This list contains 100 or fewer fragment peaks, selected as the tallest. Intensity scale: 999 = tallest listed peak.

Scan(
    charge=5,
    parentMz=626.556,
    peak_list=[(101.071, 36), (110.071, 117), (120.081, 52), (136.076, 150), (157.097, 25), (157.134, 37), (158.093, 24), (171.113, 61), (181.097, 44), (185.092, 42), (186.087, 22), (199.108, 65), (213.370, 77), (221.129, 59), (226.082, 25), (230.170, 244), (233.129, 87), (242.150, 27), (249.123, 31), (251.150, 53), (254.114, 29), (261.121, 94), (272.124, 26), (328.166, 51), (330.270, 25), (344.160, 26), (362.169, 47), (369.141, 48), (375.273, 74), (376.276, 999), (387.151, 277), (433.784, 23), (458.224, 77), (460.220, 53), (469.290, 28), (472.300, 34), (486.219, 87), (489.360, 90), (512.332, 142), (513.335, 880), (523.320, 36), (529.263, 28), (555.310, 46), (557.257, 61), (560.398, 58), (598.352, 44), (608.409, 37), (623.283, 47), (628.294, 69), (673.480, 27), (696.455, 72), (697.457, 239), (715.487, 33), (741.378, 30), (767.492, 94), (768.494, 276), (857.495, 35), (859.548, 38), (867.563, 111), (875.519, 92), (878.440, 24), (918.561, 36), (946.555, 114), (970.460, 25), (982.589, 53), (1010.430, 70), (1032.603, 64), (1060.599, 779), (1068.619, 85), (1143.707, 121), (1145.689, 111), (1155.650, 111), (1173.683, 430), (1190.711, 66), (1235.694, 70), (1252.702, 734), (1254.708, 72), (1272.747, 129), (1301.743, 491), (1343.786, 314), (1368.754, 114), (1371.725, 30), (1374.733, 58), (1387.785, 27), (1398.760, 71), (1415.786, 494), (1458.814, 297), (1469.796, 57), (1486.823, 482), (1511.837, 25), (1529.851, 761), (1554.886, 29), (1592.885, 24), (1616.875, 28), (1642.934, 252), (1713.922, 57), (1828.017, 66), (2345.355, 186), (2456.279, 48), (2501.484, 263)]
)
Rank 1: [+229.1629]-K[+229.1629]QC[+57.0215]ANLQNAIADAEQRGELALK[+229.1629]
Confidence in the match: 99%
Modified residues: a TMT 6/10/11-plex tag on the N-terminus, a TMT 6/10/11-plex tag on K1, carbamidomethylation on C3 and a TMT 6/10/11-plex tag on K22; Chemical formula: C125[13C]12H233N36[15N]3O41S; Cleavages seen: 18 of 21; Protein: Keratin, type II cytoskeletal 5 (KRT5, P13647); Location: 405-426; Protein's organism: Homo sapiens; Observed mass: 3127.744 Da; Order not shown by the fragments: K1-Q2, Q15-R16, G17-E18
Matched peaks: 101.071 imm Q; 158.093 int. AN-CO; 186.087 int. AN; 230.170 cleaved tag; 242.150 int. LQ; 376.276 y1; 387.151 int. ADAE; 489.360 y2; 560.398 y3; 673.480 y4; 715.487 b2; 857.495 y14^2+; 859.548 y6; 875.519 b3; 918.561 a4; 946.555 b4; 1032.603 a5; 1060.599 b5; 1143.707 y8; 1145.689 a6; 1173.683 b6; 1272.747 y9; 1301.743 b7; 1343.786 y10; 1387.785 a8; 1398.760 b8-NH3; 1415.786 b8; 1458.814 y11; 1469.796 b9-NH3; 1486.823 b9; 1511.837 y12-H2O; 1529.851 y12; 1642.934 y13; 1828.017 y15; 2456.279 b18

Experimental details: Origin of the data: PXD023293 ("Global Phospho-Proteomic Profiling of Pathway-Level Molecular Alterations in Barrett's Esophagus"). In terms of species, the sample is from Homo sapiens. Sample conditions: material: esophageal biopsy; multiplexed: Barrett's esophagus, paired adjacent normal and non-Barrett's control biopsies. The proteins had been digested by trypsin. Which instrument? Q Exactive HF-X. Multiply charged fragments may be listed at their singly charged m/z, since the data were charge-deconvoluted.